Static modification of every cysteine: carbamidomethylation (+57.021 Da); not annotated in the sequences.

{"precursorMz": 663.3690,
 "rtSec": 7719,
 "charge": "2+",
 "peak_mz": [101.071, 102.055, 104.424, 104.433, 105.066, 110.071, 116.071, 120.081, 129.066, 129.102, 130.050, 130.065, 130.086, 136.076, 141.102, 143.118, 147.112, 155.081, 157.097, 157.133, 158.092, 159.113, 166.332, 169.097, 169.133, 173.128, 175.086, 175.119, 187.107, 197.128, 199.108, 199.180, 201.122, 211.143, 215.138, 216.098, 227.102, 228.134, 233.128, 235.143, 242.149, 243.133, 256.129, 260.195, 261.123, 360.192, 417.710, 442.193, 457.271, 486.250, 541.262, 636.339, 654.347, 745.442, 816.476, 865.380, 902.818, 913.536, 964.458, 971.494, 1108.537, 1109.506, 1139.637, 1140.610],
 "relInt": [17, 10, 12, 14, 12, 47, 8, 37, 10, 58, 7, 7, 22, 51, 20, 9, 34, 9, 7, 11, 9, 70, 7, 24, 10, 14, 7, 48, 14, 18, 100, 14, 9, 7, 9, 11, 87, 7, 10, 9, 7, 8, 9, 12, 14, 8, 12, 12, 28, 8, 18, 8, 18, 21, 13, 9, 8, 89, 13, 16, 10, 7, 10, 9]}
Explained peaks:
y1	147.112
y2	260.195
y7	745.442
y8	816.476
y9	913.536
y9^2	457.271
y11	1139.637
b2	187.107
y1-H2O	129.102
y1-NH3	130.086
b2-H2O	169.097
a2	159.113
int. ASG	216.098
int. PAS	256.129
int. PASGE	442.193
int. PASGEV	541.262
Imm-E	102.055
Proposed sequence: SVPEPASGEVLIK
Confidence: 0.99
Chemical formula: C59H100N14O20; Monoisotopic mass: 1324.7238 Da; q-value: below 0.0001; Source protein: NAD(P)H quinone oxidoreductase, PIG3 family (L490_3660, A0ABR4RL30); Protein positions: 21-33; Observed mass: 1324.723 Da; Order not shown by the fragments: S1-V2, P3-E4, S7-L11

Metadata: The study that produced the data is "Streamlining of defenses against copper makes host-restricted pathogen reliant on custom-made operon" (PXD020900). Organism of origin: Bordetella bronchiseptica. The sample: material: cells; medium: Stainer-Scholte medium. Peptides were generated by digestion with trypsin. Data acquired on Q Exactive.